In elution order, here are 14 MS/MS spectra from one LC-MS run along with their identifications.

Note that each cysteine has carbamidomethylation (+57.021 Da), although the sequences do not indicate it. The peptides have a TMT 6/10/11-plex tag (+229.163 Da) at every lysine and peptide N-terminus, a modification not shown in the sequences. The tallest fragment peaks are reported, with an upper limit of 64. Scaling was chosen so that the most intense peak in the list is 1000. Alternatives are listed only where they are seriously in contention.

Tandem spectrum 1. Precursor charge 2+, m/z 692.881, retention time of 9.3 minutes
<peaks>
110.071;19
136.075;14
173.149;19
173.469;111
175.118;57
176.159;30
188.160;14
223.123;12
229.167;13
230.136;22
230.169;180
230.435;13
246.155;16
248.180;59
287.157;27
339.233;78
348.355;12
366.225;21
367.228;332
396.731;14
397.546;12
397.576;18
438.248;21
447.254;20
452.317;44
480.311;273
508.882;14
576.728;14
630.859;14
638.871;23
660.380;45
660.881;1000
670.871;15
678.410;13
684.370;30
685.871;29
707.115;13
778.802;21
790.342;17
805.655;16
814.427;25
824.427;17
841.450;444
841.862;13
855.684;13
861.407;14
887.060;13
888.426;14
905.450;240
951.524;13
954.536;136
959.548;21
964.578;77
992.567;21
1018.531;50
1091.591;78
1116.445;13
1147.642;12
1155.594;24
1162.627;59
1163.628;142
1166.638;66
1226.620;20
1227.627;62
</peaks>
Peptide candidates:
1. HIPTNTVM(ox)AR - near certain, 99%
Share of listed intensity explained: 72%
Peak assignments:
immonium H	110.071
y1	175.118
cleaved tag	230.169
y2	246.155
a1	339.233
b1	367.228
b5++	396.731
b6-H2O++	438.248
b6++	447.254
a2	452.317
b2	480.311
precursor-CH4SO++	660.881
b4	678.410
precursor-NH3++	684.370
y8-CH4SO	841.450
y8-NH3	888.426
y8	905.450
y9-CH4SO	954.536
a7	964.578
b7	992.567
y9	1018.531

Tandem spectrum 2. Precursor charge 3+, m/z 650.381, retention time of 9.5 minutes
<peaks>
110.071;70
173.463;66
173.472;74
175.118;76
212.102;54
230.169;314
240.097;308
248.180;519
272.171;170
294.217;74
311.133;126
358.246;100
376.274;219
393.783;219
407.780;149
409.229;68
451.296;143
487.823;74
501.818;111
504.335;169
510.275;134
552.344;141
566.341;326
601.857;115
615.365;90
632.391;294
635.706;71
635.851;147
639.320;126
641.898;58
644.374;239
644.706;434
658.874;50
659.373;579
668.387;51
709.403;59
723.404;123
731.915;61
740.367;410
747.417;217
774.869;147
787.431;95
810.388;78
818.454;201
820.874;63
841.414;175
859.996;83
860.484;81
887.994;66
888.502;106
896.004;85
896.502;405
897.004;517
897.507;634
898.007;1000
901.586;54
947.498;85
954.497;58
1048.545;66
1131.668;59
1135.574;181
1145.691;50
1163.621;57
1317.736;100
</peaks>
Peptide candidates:
1. KQVSTEADQQK - near certain, 99%
Share of listed intensity explained: 40%
Peak assignments:
cleaved tag	230.169
b1++	294.217
b2++	358.246
y1	376.274
b3++	407.780
b4++	451.296
b5++	501.818
y2	504.335
b6++	566.341
b7++	601.857
y3-NH3	615.365
y3	632.391
precursor-H2O+++	644.374
precursor-NH3+++	644.706
b8++	659.373
b9++	723.404
y4	747.417
b10++	787.431
y5	818.454
b4	901.586
y6	947.498
y7	1048.545
b6	1131.668
y8	1135.574
b8	1317.736

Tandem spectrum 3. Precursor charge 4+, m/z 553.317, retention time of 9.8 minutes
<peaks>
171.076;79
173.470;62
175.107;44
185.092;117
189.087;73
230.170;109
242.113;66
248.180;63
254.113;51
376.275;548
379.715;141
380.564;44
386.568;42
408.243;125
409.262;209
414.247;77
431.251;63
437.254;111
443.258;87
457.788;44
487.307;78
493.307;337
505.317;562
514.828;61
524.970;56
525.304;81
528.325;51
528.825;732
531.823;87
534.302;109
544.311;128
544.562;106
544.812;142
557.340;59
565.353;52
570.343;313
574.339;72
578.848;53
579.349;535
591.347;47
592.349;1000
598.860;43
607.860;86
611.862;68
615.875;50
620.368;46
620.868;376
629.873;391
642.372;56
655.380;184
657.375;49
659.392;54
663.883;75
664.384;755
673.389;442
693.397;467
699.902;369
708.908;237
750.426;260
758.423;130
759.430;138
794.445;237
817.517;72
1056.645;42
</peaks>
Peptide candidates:
1. KTEPAATTSATTSEK - near certain, 99%
Share of listed intensity explained: 74%
Peak assignments:
TS-H2O internal	171.076
TS internal	189.087
cleaved tag	230.170
y1	376.275
b3++	409.262
b4++	457.788
y2-H2O	487.307
b5++	493.307
y2	505.317
b6++	528.825
b7-H2O++	570.343
y3-H2O	574.339
b7++	579.349
y3	592.349
b8-H2O++	620.868
b8++	629.873
b9-H2O++	664.384
b9++	673.389
y4	693.397
b10-H2O++	699.902
b10++	708.908
b11-H2O++	750.426
b11++	759.430
y5	794.445
b3	817.517
b6	1056.645

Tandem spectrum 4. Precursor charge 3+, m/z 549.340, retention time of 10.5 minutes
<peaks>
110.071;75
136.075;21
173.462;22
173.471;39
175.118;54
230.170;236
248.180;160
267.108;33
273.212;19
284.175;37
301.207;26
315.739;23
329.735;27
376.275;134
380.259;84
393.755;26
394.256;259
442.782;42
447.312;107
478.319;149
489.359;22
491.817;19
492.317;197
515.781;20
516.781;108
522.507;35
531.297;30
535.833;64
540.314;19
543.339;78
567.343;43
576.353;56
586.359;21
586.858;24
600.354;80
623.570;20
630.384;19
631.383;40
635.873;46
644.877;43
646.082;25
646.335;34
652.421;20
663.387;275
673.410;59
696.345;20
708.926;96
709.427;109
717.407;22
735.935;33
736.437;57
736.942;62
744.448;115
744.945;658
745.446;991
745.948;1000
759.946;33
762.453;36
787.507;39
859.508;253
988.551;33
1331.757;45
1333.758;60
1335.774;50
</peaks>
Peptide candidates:
1. AKEPVSEAK - near certain, 99%
Share of listed intensity explained: 33%
Peak assignments:
cleaved tag	230.170
a1	273.212
b1	301.207
b2++	329.735
y1	376.275
b3++	394.256
b4++	442.782
y2	447.312
b5++	492.317
b6++	535.833
precursor-H2O+++	543.339
y3	576.353
b7++	600.354
b8++	635.873
y4	663.387
y8++	673.410
y5-H2O	744.448
y5	762.453
b3	787.507
y6	859.508
y7	988.551

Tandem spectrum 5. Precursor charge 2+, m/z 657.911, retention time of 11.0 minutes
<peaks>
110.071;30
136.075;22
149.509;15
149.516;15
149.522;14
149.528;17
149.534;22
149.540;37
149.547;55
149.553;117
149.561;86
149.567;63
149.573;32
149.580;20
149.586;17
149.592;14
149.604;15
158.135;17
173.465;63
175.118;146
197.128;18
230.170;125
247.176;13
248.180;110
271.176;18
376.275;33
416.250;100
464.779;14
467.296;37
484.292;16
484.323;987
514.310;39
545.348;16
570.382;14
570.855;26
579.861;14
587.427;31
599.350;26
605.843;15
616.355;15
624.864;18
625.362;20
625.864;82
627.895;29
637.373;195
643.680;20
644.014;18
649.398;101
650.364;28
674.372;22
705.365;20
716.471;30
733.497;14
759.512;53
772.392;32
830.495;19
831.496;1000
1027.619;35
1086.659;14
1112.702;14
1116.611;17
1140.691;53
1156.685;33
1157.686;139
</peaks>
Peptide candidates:
1. KEDPVIR - near certain, 99%
Share of listed intensity explained: 60%
Peak assignments:
y1	175.118
PV internal	197.128
cleaved tag	230.170
y2-NH3	271.176
b4++	464.779
y4-NH3	467.296
y4	484.323
b5++	514.310
b6++	570.855
b1	587.427
y5	599.350
precursor-NH3++	649.398
b2	716.471
b3	831.496
b5	1027.619
a6	1112.702
b6	1140.691

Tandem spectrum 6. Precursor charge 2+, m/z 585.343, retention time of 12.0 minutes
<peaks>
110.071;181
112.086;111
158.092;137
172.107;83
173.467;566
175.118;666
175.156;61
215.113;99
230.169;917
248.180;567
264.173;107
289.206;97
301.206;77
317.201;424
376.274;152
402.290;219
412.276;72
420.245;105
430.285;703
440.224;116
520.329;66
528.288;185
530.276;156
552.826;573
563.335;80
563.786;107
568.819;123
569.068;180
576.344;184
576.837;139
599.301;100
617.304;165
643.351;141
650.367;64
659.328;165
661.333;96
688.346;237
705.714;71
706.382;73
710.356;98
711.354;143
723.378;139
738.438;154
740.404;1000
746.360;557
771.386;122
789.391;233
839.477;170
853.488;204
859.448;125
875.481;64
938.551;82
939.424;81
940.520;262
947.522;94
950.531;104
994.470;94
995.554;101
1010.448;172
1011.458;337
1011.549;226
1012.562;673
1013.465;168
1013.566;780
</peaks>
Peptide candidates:
1. SLPPNTVGR - near certain, 99%
Share of listed intensity explained: 40%
Peak assignments:
immonium R-NH3	112.086
y1-NH3	158.092
y1	175.118
y2-NH3	215.113
cleaved tag	230.169
a1	289.206
b1	317.201
a2	402.290
b2-H2O	412.276
b2	430.285
y5-H2O	528.288
precursor-H2O++	576.344
precursor-NH3++	576.837
y6	643.351
y7-NH3	723.378
b5	738.438
y7	740.404
b6	839.477
y8	853.488
b7	938.551

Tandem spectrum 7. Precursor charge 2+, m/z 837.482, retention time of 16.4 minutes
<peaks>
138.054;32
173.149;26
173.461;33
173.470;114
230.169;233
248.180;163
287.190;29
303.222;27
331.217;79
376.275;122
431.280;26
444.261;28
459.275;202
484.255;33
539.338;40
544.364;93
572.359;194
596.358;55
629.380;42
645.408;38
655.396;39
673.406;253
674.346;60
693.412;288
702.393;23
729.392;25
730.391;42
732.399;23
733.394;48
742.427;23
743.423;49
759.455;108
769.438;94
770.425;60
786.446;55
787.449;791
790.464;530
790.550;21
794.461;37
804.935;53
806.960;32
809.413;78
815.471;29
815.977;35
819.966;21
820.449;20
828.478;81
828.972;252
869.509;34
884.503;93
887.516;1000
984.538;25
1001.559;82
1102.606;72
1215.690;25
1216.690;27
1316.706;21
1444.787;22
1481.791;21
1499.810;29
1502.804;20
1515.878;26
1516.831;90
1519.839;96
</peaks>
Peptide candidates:
1. TQLTNPPPGYK - near certain, 99%
Share of listed intensity explained: 77%
Peak assignments:
cleaved tag	230.169
a1	303.222
b1	331.217
y1	376.275
a2	431.280
y6++	444.261
b2	459.275
y2	539.338
a3	544.364
b3	572.359
y3	596.358
a4	645.408
b4-H2O	655.396
b4	673.406
y4	693.412
a5	759.455
b5-H2O	769.438
b5-NH3	770.425
b5	787.449
y5	790.464
precursor-H2O++	828.478
precursor-NH3++	828.972
b6	884.503
y6	887.516
y7-NH3	984.538
y7	1001.559
y8	1102.606
y9	1215.690
y9 isotope	1216.690

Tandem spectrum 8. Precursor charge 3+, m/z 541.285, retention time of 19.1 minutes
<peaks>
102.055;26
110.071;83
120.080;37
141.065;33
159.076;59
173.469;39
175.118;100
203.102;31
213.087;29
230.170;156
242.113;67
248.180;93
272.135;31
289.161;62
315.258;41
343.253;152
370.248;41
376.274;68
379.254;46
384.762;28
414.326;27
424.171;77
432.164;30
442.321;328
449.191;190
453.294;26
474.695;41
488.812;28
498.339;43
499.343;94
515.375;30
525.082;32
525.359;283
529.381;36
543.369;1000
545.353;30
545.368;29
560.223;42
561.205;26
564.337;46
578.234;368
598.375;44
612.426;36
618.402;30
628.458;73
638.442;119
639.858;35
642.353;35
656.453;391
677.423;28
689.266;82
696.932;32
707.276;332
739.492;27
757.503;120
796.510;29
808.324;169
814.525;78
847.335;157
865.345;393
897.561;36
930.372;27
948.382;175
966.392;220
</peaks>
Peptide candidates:
1. LVTITGTEECNR - near certain, 99%
Share of listed intensity explained: 82%
Peak assignments:
immonium E	102.055
TG-H2O internal	141.065
TG internal	159.076
y1	175.118
cleaved tag	230.170
y2-NH3	272.135
y2	289.161
a1	315.258
b1	343.253
a2	414.326
y7-H2O++	424.171
y3-NH3	432.164
b2	442.321
y3	449.191
y8-H2O++	474.695
a3	515.375
b3-H2O	525.359
b3	543.369
y4-H2O	560.223
y4-NH3	561.205
y4	578.234
a4	628.458
b4-H2O	638.442
b4	656.453
y5-H2O	689.266
y5	707.276
b5-H2O	739.492
b5	757.503
b6-H2O	796.510
y6	808.324
b6	814.525
y7-H2O	847.335
y7	865.345
b7-H2O	897.561
y8-H2O	948.382
y8	966.392

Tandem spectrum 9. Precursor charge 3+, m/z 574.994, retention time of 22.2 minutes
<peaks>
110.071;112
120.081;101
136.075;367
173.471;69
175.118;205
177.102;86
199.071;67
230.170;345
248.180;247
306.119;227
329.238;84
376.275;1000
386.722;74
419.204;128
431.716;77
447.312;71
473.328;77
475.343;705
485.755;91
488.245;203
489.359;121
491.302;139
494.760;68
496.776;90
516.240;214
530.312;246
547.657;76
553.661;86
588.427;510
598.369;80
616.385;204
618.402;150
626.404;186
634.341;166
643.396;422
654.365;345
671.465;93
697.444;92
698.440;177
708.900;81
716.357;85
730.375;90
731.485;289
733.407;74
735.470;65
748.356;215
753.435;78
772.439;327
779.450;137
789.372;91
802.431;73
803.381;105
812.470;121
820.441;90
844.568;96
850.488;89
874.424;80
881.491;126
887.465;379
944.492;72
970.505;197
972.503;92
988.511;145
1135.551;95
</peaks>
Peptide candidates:
1. VGGSLEDTM(ox)LVK - near certain, 99%
Share of listed intensity explained: 42%
Peak assignments:
cleaved tag	230.170
b1	329.238
y1	376.275
y2	475.343
b4	530.312
precursor-CH4SO+++	553.661
y3	588.427
b5	643.396
y4-CH4SO	671.465
b6	772.439
b7	887.465
b8-H2O	970.505
b8	988.511
b9	1135.551
Another precursor seems to contribute: TMTAVSLSVDPESR (3+), giving y1 175.118, y4 488.245, b4 634.341, b5 733.407, y7 789.372, b6 820.441

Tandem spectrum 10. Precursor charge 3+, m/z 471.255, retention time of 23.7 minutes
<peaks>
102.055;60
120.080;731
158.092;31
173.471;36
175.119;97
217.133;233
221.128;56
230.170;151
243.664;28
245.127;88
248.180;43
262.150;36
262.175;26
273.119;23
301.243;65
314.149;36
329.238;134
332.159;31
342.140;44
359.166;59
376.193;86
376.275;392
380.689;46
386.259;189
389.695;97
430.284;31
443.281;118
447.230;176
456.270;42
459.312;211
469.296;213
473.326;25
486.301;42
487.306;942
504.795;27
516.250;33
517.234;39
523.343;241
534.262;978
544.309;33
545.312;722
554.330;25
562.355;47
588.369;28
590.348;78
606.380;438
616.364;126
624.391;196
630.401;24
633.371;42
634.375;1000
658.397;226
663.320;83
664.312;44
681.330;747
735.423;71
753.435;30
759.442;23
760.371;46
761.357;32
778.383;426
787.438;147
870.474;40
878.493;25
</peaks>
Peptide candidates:
1. VGTFPFSANSR - near certain, 99%
Share of listed intensity explained: 70%
Peak assignments:
immonium F	120.080
y1-NH3	158.092
y1	175.119
cleaved tag	230.170
y2-NH3	245.127
y2	262.150
SAN internal	273.119
a1	301.243
PFS-H2O internal	314.149
b1	329.238
PFS internal	332.159
y3-NH3	359.166
y3	376.193
y7-H2O++	380.689
b2	386.259
y7++	389.695
y4	447.230
a3	459.312
b3-H2O	469.296
b3	487.306
y5-H2O	516.250
y5-NH3	517.234
y5	534.262
a4	606.380
b4-H2O	616.364
b4	634.375
y6-H2O	663.320
y6	681.330
y7-H2O	760.371
y7-NH3	761.357
y7	778.383
b6	878.493
Another precursor seems to contribute: VTDIETFK (3+), giving y1 376.275, b2 430.284, y2 523.343, b3 545.312, y3 624.391, b4 658.397, y4 753.435, b5 787.438

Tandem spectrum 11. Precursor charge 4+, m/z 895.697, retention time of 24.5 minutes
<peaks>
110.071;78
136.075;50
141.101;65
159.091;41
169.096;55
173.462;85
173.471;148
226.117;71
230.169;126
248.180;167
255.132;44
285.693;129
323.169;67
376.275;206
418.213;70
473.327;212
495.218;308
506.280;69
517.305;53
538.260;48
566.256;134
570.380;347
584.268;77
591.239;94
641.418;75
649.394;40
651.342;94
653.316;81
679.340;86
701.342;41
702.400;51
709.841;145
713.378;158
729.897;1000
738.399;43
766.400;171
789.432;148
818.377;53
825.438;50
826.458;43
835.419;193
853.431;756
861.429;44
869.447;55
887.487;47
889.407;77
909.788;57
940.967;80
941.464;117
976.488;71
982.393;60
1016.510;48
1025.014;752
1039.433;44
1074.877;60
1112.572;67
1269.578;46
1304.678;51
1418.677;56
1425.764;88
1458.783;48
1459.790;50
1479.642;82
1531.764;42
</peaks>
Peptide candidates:
1. EFM(ox)LSPPQGDALPAGSYDPGRDTYQAPPK - near certain, 99%
Share of listed intensity explained: 72%
Peak assignments:
immonium Y	136.075
PA-CO internal	141.101
PA internal	169.096
PQ internal	226.117
cleaved tag	230.169
y3++	285.693
PPQ internal	323.169
y1	376.275
y2	473.327
PPQGD internal	495.218
b2	506.280
PPQGDA internal	566.256
y3	570.380
PAGSYD internal	591.239
y4	641.418
b3	653.316
b4-CH4SO	702.400
y11++	729.897
a4	738.399
b4	766.400
b5-CH4SO	789.432
a5	825.438
b5-H2O	835.419
b5	853.431
y24+++	909.788
y15++	940.967
y15++ isotope	941.464
y16++	976.488
y17++	1025.014
b11	1418.677
y11	1458.783
y11 isotope	1459.790
b12	1531.764

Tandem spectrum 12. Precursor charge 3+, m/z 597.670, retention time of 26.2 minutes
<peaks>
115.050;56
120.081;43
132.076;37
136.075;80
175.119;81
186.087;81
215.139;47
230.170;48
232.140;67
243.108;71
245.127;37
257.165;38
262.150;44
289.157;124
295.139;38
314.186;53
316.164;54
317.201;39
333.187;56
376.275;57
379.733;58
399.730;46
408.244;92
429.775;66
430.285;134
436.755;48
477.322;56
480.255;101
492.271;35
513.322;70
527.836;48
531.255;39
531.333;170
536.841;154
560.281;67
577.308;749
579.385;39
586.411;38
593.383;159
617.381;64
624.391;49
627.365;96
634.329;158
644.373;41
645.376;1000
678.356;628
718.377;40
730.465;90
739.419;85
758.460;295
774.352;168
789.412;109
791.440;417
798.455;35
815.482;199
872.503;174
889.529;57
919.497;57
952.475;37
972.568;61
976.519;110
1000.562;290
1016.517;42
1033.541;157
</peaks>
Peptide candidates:
1. SLTNLGGQITPFASR - near certain, 99%
Share of listed intensity explained: 75%
Peak assignments:
GG internal	115.050
immonium F	120.081
y1	175.119
GQ internal	186.087
LT internal	215.139
cleaved tag	230.170
GGQ internal	243.108
y2-NH3	245.127
y2	262.150
y5++	289.157
y3-NH3	316.164
b1	317.201
y3	333.187
b2	430.285
y4	480.255
y14+++	492.271
b3-H2O	513.322
b3	531.333
y5-NH3	560.281
y5	577.308
a4	617.381
b4-H2O	627.365
b4	645.376
y6	678.356
a5	730.465
b5	758.460
y7	791.440
b6-NH3	798.455
b6	815.482
b7	872.503
y8	919.497
a8	972.568
y9	976.519
b8	1000.562
y10-NH3	1016.517
y10	1033.541

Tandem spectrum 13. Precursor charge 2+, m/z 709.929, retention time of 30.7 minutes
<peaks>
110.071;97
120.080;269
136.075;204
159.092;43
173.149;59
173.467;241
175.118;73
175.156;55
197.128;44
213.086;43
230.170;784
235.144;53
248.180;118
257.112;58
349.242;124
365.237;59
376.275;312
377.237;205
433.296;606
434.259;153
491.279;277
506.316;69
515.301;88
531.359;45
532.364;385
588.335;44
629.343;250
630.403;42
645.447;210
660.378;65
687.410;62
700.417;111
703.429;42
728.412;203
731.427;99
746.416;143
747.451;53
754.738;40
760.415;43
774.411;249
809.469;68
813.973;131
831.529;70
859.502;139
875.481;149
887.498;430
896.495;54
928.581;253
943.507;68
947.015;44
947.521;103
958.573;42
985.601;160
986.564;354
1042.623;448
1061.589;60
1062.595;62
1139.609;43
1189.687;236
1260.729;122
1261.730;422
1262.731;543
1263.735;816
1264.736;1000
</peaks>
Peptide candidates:
1. FGGPWLVGK - near certain, 99%
Share of listed intensity explained: 48%
Peak assignments:
immonium F	120.080
immonium W	159.092
cleaved tag	230.170
a1	349.242
y1	376.275
b1	377.237
y2	433.296
b2	434.259
b3	491.279
y3	532.364
b4	588.335
y4	645.447
a5	746.416
b5	774.411
y5	831.529
a6	859.502
b6	887.498
y6	928.581
a7	958.573
y7	985.601
b7	986.564
y8	1042.623

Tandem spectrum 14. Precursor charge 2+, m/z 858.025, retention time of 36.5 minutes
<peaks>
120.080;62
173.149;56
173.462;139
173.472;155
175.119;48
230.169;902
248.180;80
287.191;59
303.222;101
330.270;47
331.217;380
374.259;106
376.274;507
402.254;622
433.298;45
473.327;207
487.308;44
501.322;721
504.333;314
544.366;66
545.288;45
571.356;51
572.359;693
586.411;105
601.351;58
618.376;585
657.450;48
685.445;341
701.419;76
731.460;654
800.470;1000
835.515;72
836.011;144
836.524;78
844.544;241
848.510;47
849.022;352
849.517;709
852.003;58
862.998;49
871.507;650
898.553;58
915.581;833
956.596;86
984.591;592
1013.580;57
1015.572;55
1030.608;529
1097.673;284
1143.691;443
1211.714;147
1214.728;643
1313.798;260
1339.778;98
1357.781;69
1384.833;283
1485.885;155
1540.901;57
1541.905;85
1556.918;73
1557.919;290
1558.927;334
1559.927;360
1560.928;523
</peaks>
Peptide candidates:
1. TAVALDAILNQK - near certain, 99%
Share of listed intensity explained: 80%
Peak assignments:
cleaved tag	230.169
a1	303.222
b1	331.217
a2	374.259
y1	376.274
b2	402.254
a3	473.327
y2-NH3	487.308
b3	501.322
y2	504.333
a4	544.366
b4	572.359
y3-NH3	601.351
y3	618.376
a5	657.450
b5	685.445
y4	731.460
b6	800.470
y5	844.544
precursor-H2O++	849.022
precursor-NH3++	849.517
b7	871.507
y6-NH3	898.553
y6	915.581
a8	956.596
b8	984.591
y7-NH3	1013.580
y7	1030.608
b9	1097.673
y8	1143.691
b10	1211.714
y9	1214.728
y10	1313.798
b11	1339.778
y11	1384.833

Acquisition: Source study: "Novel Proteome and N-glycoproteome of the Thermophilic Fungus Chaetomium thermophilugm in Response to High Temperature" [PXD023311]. The analysed material came from Thermochaetoides thermophila. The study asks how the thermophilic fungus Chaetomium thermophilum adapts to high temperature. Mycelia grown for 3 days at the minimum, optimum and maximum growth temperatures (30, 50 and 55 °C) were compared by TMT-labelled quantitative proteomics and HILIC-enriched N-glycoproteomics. Sample conditions: strain: CGMCC 3.17990; material: mycelium; medium: CCM medium; time: 3 days growth; temperature: 30, 50 and 55 °C mixed in one TMT set; fraction: 17. Proteins were proteolysed with trypsin. Data were collected with HCD fragmentation on Q Exactive Plus.